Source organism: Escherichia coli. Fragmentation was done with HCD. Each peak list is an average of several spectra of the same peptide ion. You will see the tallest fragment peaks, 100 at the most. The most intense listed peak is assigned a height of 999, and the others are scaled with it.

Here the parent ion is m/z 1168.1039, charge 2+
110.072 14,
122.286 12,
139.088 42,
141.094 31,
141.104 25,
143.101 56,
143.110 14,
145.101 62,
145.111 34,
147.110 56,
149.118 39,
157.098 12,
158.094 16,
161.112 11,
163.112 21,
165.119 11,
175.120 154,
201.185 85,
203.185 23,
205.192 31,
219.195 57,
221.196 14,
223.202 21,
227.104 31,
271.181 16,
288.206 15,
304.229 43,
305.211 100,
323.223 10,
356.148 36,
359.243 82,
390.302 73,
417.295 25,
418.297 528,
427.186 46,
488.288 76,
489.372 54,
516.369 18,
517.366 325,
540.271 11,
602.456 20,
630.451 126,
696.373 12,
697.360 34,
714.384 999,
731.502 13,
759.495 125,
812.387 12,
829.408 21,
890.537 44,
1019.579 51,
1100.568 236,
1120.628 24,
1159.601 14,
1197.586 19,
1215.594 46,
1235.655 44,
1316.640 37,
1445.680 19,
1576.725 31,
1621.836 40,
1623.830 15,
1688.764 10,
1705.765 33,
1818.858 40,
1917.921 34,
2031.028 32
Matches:
1) [+304.2054]-LVIEMETN[+0.9840]GTIDPEEAIR: very strong, 99%
Mods: an iTRAQ 8-plex tag on the N-terminus and deamidation on N8 | Elemental formula: C93[13C]7H167N24[15N]O36S | Monoisotopic mass: 2334.1931 Da | From protein: DNA-directed RNA polymerase subunit alpha (rpoA, P0A7Z4) | Residues: 201-218 | Taxon: Escherichia coli
Peaks accounted for:
m/z 158.094: y1-NH3
m/z 175.120: y1
m/z 227.104: internal PE
m/z 271.181: y2-NH3
m/z 288.206: y2
m/z 305.211: whole tag
m/z 356.148: internal PEE
m/z 359.243: y3
m/z 390.302: a1
m/z 418.297: b1
m/z 427.186: internal PEEA
m/z 488.288: y4
m/z 489.372: a2
m/z 517.366: b2
m/z 540.271: internal PEEAI
m/z 602.456: a3
m/z 630.451: b3
m/z 696.373: y6-H2O
m/z 697.360: y6-NH3
m/z 714.384: y6
m/z 731.502: a4
m/z 759.495: b4
m/z 812.387: y7-NH3
m/z 829.408: y7
m/z 890.537: b5
m/z 1019.579: b6
m/z 1100.568: y10
m/z 1120.628: b7
m/z 1159.601: p-NH3^2+
m/z 1197.586: y11-H2O
m/z 1215.594: y11
m/z 1235.655: b8
m/z 1316.640: y12
m/z 1445.680: y13
m/z 1576.725: y14
m/z 1621.836: b12
m/z 1705.765: y15
m/z 1818.858: y16
m/z 1917.921: y17